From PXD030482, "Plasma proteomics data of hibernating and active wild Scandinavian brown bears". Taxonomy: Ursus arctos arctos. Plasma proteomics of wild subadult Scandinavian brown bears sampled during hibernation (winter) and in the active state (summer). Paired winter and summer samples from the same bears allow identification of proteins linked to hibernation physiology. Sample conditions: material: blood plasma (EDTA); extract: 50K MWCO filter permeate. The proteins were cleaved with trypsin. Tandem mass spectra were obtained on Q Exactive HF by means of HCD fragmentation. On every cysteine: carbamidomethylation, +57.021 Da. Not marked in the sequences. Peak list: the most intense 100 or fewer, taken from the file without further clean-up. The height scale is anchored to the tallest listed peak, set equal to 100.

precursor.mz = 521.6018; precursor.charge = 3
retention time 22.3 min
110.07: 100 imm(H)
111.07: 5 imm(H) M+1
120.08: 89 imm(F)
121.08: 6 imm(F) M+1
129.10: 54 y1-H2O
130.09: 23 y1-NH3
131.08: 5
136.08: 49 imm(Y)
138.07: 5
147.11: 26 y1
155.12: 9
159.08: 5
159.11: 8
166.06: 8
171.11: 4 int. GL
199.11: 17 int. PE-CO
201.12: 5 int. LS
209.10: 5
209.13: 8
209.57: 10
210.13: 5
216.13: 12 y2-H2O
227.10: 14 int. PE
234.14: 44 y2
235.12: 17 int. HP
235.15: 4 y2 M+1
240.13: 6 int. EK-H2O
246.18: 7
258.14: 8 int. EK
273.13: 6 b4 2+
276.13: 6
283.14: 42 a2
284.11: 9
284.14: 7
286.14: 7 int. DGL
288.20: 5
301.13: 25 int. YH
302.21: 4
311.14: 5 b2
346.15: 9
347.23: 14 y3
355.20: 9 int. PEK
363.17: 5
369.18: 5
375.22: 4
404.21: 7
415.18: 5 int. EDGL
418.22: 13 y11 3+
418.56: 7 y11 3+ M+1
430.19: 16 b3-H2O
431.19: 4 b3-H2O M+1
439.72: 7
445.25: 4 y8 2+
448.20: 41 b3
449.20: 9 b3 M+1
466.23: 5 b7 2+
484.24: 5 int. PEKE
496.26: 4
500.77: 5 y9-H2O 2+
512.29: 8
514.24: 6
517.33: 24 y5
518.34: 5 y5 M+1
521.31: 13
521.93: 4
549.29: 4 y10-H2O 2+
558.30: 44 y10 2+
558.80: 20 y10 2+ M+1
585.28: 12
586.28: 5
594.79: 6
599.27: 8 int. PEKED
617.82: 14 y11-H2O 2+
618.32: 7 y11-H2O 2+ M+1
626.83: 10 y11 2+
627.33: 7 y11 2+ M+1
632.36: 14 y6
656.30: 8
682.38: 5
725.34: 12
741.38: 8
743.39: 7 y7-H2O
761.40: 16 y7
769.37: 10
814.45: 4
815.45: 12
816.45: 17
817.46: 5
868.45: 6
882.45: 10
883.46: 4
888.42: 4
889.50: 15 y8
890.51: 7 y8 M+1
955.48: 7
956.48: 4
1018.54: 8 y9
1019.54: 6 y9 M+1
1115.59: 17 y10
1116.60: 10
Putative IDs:
1) FYHPEKEDGLLSK (confidence 0.99)
Chemical formula: C72H107N17O22
Precursor mass error: +3.8 ppm
Explained intensity: 74%
Measured neutral mass: 1561.784 Da
Residues whose order the peaks leave open: F1-Y2, G9-L10
Probably co-isolated: HAFTGAASVESASGEAVHVEK (4+), giving b2 209.10, y3 375.22, y4 512.29, b5 514.24, b6 585.28, y6 682.38, y8 868.45, y9 955.48